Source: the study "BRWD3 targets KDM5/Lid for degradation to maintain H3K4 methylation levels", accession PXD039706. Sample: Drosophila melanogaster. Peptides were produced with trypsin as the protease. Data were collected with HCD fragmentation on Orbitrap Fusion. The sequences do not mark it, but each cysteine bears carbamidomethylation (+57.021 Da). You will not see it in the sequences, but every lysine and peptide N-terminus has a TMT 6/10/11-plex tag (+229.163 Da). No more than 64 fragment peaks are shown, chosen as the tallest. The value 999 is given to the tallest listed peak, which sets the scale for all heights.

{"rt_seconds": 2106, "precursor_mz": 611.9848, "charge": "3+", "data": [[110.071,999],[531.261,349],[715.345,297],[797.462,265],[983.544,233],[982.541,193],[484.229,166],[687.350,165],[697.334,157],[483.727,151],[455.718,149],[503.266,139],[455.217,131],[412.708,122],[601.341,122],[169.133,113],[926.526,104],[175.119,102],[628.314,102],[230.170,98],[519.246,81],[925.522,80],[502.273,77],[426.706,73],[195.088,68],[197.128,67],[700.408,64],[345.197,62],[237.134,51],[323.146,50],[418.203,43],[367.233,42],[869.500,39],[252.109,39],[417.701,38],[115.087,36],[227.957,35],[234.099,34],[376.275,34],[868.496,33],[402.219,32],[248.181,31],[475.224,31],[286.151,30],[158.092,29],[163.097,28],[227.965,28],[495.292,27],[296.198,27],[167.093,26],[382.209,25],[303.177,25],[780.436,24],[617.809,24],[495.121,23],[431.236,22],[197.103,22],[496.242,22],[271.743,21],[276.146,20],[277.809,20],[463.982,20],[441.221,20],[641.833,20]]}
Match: DGEPSHGGAPVVAQQR (confidence 99%)
Observed mass: 1832.933 Da
Ions assigned: {"175.119": "y1", "303.177": "y2", "431.236": "y3", "502.273": "y4", "601.341": "y5", "700.408": "y6", "797.462": "y7", "868.496": "y8", "925.522": "y9", "982.541": "y10", "345.197": "b1", "402.219": "b2", "531.261": "b3", "628.314": "b4", "715.345": "b5", "426.706": "b6++", "455.217": "b7++", "483.727": "b8++", "519.246": "b9++", "158.092": "y1-NH3", "286.151": "y2-NH3", "780.436": "y7-NH3", "697.334": "b5-H2O", "417.701": "b6-H2O++", "503.266": "a3", "687.350": "a5", "167.093": "HG-CO internal", "169.133": "PV-CO internal", "195.088": "HG internal", "197.128": "PV internal", "252.109": "HGG internal", "296.198": "PVV internal", "323.146": "HGGA internal", "367.233": "APVV internal", "495.292": "PVVAQ internal", "110.071": "Imm-H", "230.170": "intact tag", "455.718": "b7++ isotope", "484.229": "b8++ isotope", "983.544": "y10 isotope"}